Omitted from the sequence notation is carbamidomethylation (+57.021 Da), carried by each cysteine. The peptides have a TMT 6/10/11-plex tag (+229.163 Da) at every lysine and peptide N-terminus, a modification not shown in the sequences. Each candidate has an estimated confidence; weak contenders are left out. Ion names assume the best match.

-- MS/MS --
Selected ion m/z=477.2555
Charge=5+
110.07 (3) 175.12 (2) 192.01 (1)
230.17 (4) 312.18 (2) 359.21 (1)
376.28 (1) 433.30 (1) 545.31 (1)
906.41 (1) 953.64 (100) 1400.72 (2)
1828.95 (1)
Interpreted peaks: imm H = 110.07, y1 = 175.12, tag ion = 230.17, y2 = 312.18, b1 = 359.21, b3 = 545.31, b6 = 906.41, b8 = 1400.72, b12 = 1828.95
Candidates, best first:
#1 EVSMDDHKLSLDELHR (prob. 90%)
PTMs: only the fixed ones
Chemical formula: C96[13C]8H170N26[15N]2O33S
Precursor error: -0.2 ppm
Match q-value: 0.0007
Protein match: Sodium/potassium-transporting ATPase subunit alpha-1 (ATP1A1, P05023)
Protein positions: 38-53
Taxon: Homo sapiens
Measured neutral mass: 2381.241 Da

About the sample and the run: The sample was taken from Homo sapiens. Recorded for this sample: material: esophageal biopsy; multiplexed: Barrett's esophagus, paired adjacent normal and non-Barrett's control biopsies. Enzymatic digestion was performed using trypsin. Spectra were acquired on Q Exactive HF-X. Multiply charged fragments may be listed at their singly charged m/z, since the data were charge-deconvoluted.